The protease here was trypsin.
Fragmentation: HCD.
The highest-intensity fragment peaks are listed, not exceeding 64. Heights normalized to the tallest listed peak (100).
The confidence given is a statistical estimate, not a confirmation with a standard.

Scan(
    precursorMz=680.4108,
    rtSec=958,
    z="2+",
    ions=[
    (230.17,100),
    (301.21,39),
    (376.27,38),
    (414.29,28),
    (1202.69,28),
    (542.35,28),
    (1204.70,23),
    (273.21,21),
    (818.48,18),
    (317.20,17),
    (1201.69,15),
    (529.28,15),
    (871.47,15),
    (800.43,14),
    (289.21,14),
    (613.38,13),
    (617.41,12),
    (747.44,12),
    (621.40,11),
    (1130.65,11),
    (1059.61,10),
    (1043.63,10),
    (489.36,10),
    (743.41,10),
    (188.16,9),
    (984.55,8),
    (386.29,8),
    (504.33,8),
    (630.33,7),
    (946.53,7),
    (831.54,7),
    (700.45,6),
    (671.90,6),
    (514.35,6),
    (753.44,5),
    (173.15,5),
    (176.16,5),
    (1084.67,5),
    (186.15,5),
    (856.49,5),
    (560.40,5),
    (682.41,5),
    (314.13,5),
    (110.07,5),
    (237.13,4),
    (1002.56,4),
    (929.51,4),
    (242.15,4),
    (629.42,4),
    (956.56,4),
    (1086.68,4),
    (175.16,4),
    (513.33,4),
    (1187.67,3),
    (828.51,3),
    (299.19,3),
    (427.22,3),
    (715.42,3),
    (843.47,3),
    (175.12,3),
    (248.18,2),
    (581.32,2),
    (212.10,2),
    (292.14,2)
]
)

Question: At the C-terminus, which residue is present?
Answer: Lysine, i.e. K.

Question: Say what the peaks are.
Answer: {"376.27": "y1+ +K(tmt)", "504.33": "y2+ +Q", "617.41": "y3+ +L", "831.54": "y5+ +TI", "1043.63": "y7+ +PD", "317.20": "b1+ +(tmt)-S", "529.28": "b3+ +PD", "630.33": "b4+ +T", "743.41": "b5+ +I", "856.49": "b6+ +L", "984.55": "b7+ +Q", "289.21": "a1+", "715.42": "a5+", "956.56": "a7+", "671.90": "p-NH3++", "314.13": "internal-PDT", "427.22": "internal-PDTI", "230.17": "tag ion"}

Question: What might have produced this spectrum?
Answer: (tmt)-SPDTILQK(tmt)
ID confidence: near certain, 99%